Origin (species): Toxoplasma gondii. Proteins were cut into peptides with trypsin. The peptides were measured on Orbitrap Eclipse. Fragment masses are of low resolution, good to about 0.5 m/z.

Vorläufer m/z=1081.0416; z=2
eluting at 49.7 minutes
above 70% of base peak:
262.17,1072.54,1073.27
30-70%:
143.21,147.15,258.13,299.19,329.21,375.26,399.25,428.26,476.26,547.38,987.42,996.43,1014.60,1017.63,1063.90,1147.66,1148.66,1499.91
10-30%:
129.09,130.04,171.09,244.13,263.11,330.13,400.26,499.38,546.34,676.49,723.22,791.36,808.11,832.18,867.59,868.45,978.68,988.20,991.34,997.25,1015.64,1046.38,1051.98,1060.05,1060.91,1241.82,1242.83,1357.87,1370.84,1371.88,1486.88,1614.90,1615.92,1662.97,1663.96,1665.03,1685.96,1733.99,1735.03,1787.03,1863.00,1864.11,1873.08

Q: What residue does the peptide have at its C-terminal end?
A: Lysine (K)

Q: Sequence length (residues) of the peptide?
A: 19 residues long.

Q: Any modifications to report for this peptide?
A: Negative.

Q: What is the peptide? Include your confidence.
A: {"AVQEAYEEARPLQEATIDK": "very strong, 99%"}

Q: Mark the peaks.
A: 129.09 [y1-18], 143.21 [a2], 147.15 [y1], 171.09 [b2], 244.13 [y2-18], 262.17 [y2], 299.19 [b3], 375.26 [y3], 428.26 [b4], 476.26 [y4], 499.38 [b5], 547.38 [y5], 676.49 [y6], 791.36 [b7], 808.11 [b14(2+)], 832.18 [y14(2+)], 867.59 [y15(2+)], 991.34 [b9], 996.43 [y17(2+)], 1014.60 [y9], 1015.64 [y9 13C], 1072.54 [precursor-18(2+)], 1147.66 [b10], 1148.66 [b10 13C], 1241.82 [y11], 1370.84 [y12], 1499.91 [y13], 1614.90 [b14], 1615.92 [b14 13C], 1662.97 [y14], 1663.96 [y14 13C], 1685.96 [b15], 1733.99 [y15], 1735.03 [y15 13C], 1787.03 [b16], 1863.00 [y16], 1864.11 [y16 13C]